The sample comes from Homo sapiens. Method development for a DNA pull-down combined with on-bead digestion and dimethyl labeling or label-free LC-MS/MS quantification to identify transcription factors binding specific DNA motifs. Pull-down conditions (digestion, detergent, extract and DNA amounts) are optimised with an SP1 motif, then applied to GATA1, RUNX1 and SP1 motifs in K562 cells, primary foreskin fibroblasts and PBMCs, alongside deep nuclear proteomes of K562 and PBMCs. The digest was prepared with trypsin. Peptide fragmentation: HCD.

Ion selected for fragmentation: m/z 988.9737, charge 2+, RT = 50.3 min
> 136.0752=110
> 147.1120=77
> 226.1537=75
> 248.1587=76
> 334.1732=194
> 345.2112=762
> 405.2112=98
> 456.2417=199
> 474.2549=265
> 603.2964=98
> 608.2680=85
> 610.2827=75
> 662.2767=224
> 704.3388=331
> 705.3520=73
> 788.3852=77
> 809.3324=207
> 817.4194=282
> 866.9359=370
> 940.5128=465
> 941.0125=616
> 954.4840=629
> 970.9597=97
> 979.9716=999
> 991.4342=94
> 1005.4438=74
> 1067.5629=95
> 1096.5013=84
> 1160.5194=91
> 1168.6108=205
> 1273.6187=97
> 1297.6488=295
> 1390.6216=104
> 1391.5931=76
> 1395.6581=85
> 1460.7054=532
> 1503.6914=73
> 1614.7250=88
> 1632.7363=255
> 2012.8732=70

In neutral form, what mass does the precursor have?
The m/z less the proton mass (1.00728), all multiplied by 2, is 1975.933 Da.

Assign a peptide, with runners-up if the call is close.
- EDGSKYETIHLTEEPTK	99%

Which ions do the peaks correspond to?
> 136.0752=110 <Imm-Y>
> 147.1120=77 <y1>
> 226.1537=75 <?>
> 248.1587=76 <y2>
> 334.1732=194 <?>
> 345.2112=762 <y3>
> 405.2112=98 <?>
> 456.2417=199 <y4-H2O>
> 474.2549=265 <y4>
> 603.2964=98 <y5>
> 608.2680=85 <?>
> 610.2827=75 <?>
> 662.2767=224 <b6-H2O>
> 704.3388=331 <y6>
> 705.3520=73 <?>
> 788.3852=77 <?>
> 809.3324=207 <b7>
> 817.4194=282 <y7>
> 866.9359=370 <y15++>
> 940.5128=465 <?>
> 941.0125=616 <?>
> 954.4840=629 <y8>
> 970.9597=97 <?>
> 979.9716=999 <precursor-H2O++>
> 991.4342=94 <?>
> 1005.4438=74 <b9-H2O>
> 1067.5629=95 <y9>
> 1096.5013=84 <?>
> 1160.5194=91 <b10>
> 1168.6108=205 <y10>
> 1273.6187=97 <b11>
> 1297.6488=295 <y11>
> 1390.6216=104 <?>
> 1391.5931=76 <?>
> 1395.6581=85 <?>
> 1460.7054=532 <y12>
> 1503.6914=73 <b13>
> 1614.7250=88 <b14-H2O>
> 1632.7363=255 <b14>
> 2012.8732=70 <?>